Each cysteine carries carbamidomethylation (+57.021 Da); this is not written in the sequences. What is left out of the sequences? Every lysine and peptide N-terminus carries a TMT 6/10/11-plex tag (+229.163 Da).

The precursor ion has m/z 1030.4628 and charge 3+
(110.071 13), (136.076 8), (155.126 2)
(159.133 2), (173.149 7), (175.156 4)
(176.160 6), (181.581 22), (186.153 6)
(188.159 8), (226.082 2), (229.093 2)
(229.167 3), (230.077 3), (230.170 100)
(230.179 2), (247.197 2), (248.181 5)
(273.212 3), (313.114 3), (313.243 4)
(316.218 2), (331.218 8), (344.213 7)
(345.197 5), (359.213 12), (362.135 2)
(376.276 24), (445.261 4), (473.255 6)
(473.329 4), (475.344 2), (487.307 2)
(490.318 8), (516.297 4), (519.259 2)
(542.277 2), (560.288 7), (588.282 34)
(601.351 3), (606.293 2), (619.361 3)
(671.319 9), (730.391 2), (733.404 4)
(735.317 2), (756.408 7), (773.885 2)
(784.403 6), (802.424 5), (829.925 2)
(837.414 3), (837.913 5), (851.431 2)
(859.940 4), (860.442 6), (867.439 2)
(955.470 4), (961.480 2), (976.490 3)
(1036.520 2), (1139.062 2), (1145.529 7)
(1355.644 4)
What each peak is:
y1: 376.276
y2: 490.318
y3: 619.361
y4: 733.404
b1: 359.213
b2: 473.255
b3: 588.282
b4: 735.317
y3-18: 601.351
y5-98: 802.424
y7-98: 1036.520
y13-98^2: 859.940
b4-64: 671.319
b5-64: 784.403
a1: 331.218
a2: 445.261
a3: 560.288
imm. Y: 136.076
whole tag: 230.170
y13-98^2 M+1: 860.442
Candidates, best first:
  ENDM(+15.99)IM(+15.99)YDINRNANSFS(+79.97)NENK: 0.85
  ENDM(+15.99)IM(+15.99)YDINRNANS(+79.97)FSNENK: 0.10
Modified residues: oxidation on M4, oxidation on M6 and phosphorylation on S17
Calculated monoisotopic mass: 3088.3673 Da
Precursor error: -0.2 ppm
Cleavages seen: 8 of 20
Protein: Uncharacterized protein (PF3D7_1014900, Q8IJP6)
Protein positions: 1998-2018
Observed mass: 3088.367 Da
Residues whose order the peaks leave open: I5-S17

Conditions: organism=Plasmodium falciparum 3D7. Proteins were digested with trypsin. MS instrument: Orbitrap Eclipse | fragmentation: HCD.